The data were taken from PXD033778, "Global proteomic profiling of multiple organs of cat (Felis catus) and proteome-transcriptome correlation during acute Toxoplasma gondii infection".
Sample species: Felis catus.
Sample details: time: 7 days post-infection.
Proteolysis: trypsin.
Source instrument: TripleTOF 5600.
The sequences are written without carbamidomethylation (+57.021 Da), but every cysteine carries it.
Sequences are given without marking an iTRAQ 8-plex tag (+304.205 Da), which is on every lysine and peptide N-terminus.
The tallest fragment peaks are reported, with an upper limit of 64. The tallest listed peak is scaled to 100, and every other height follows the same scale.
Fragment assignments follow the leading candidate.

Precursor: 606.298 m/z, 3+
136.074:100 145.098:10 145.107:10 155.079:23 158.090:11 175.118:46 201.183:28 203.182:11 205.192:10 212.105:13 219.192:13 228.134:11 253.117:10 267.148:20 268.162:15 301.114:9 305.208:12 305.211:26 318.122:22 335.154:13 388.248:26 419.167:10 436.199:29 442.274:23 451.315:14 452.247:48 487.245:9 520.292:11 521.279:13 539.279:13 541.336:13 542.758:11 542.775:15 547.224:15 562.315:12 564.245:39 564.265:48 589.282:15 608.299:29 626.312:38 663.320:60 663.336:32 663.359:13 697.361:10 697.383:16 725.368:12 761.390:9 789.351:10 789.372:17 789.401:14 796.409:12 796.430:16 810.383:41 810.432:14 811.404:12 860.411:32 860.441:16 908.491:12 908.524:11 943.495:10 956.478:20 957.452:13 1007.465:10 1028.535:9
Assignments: 175.118 y1 +R, 335.154 y2 +C, 436.199 y3 +T, 564.265 y4 +Q, 663.320 y5 +V, 810.383 y6 +F, 957.452 y7 +F, 452.247 b1 +M(ox), 539.279 b2 +S, 626.312 b3 +S, 789.372 b4 +Y, 860.411 b5 +A, 1007.465 b6 +F, 158.090 y1-NH3, 318.122 y2-NH3, 419.167 y3-NH3, 547.224 y4-NH3, 521.279 b2-H2O, 562.315 b3-CH4SO, 608.299 b3-H2O, 796.409 b5-CH4SO, 228.134 internal VQ, 136.074 imm Y, 305.211 cleaved tag
Ranking: {"M(ox)SSYAFFVQTCR": "good, 90%"}
Chemical formula: C73[13C]7H121N20[15N]O23S2
Calculated monoisotopic mass: 1815.8591 Da
Share of listed intensity explained: 53%
Observed mass: 1815.872 Da